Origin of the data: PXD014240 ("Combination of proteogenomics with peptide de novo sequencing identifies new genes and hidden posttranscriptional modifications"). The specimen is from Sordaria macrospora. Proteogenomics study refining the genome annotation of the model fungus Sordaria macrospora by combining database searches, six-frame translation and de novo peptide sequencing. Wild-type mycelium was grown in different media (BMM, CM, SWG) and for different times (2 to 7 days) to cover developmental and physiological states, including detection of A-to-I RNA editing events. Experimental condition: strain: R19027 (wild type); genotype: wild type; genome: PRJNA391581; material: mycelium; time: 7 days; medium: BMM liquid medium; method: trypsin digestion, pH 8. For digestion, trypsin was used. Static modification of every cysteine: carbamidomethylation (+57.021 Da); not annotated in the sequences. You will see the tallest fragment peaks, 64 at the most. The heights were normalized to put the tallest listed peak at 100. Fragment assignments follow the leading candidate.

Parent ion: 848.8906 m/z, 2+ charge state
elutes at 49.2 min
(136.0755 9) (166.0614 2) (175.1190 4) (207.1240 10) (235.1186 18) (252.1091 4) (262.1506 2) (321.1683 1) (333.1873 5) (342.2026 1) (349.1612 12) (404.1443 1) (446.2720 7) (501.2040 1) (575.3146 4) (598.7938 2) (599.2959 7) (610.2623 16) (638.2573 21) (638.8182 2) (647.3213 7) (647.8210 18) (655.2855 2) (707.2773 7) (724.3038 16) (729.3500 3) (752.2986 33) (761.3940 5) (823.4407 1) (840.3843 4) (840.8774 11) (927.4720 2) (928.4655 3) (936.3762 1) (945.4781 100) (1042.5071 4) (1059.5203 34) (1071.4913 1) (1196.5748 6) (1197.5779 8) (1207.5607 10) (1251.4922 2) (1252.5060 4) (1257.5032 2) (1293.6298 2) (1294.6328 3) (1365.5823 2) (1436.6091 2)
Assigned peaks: Imm-Y = 136.0755, y1 = 175.1190, int(PH-CO) = 207.1240, int(PH) = 235.1186, int(HN) = 252.1091, y2 = 262.1506, y3 = 333.1873, int(PHN) = 349.1612, b3 = 404.1443, y4 = 446.2720, y5 = 575.3146, y10^2+ = 598.7938, a5 = 610.2623, b5 = 638.2573, y11^2+ = 647.3213, a6 = 724.3038, b6 = 752.2986, y6 = 761.3940, y8-H2O = 927.4720, b8 = 936.3762, y8 = 945.4781, y9 = 1059.5203, y10 = 1196.5748, y10 isotope = 1197.5779, y11 = 1293.6298, y11 isotope = 1294.6328
Proposed peptide: [Gln->pyro-Glu]-QEYPHNPSWEIASR
Probability: 0.99
PTMs: cyclisation to pyroglutamate on the N-terminus
Chemical formula: C76H105N21O24
Calculated mass: 1695.7641 Da
Bond coverage: 10 of 13
Protein: Peptidase C15, pyroglutamyl peptidase I-like protein (SMACR_05193, A0A8S8ZQV3)
Residues: 25-38
Neutral mass: 1695.767 Da